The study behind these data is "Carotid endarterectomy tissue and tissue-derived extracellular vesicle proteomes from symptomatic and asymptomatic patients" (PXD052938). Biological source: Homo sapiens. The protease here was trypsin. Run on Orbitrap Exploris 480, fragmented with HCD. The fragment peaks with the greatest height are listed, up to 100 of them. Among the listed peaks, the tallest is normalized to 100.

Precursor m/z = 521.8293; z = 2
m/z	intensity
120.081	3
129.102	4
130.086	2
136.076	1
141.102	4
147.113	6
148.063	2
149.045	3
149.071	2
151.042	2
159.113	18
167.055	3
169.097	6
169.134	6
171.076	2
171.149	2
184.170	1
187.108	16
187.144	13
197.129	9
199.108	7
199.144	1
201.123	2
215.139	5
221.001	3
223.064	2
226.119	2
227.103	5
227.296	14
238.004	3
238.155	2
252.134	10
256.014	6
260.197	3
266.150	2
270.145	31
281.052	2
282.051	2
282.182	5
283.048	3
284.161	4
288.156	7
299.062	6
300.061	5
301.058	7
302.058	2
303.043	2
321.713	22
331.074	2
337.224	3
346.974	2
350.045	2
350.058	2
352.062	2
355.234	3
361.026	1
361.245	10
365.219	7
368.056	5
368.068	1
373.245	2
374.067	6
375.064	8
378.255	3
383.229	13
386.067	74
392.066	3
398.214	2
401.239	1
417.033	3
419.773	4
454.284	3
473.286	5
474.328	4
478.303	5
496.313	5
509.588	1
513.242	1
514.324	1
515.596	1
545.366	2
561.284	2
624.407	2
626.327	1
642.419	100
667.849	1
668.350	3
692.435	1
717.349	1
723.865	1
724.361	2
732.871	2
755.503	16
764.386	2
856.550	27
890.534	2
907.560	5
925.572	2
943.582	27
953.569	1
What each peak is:
| m/z | ion |
|---|---|
| 147.113 | y1 +K |
| 260.197 | y2 +L |
| 361.245 | y3 +T |
| 474.328 | y4 +I |
| 545.366 | y5 +A |
| 642.419 | y6 +P |
| 321.713 | y6(2+) |
| 755.503 | y7 +L |
| 378.255 | y7(2+) |
| 856.550 | y8 +T |
| 943.582 | y9 +S |
| 187.108 | b2 +VS |
| 288.156 | b3 +T |
| 401.239 | b4 +L |
| 129.102 | y1-18 |
| 130.086 | y1-17 |
| 624.407 | y6-18 |
| 419.773 | y8-18(2+) |
| 925.572 | y9-18 |
| 169.097 | b2-18 |
| 270.145 | b3-18 |
| 383.229 | b4-18 |
| 159.113 | a2 |
| 373.245 | a4 |
| 187.144 | int(TL-28) |
| 197.129 | int(TL-18) |
| 215.139 | int(TL) |
| 282.182 | int(LPA) |
| 496.313 | int(PAITL) |
Ranking:
#1 VSTLPAITLK - 99%
Chemical formula: C48H87N11O14
Theoretical neutral mass: 1041.6434 Da
Precursor error: +0.6 ppm
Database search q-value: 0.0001
From protein: Cathepsin D (CTSD, P07339)
Residues: 332-341
Organism: Homo sapiens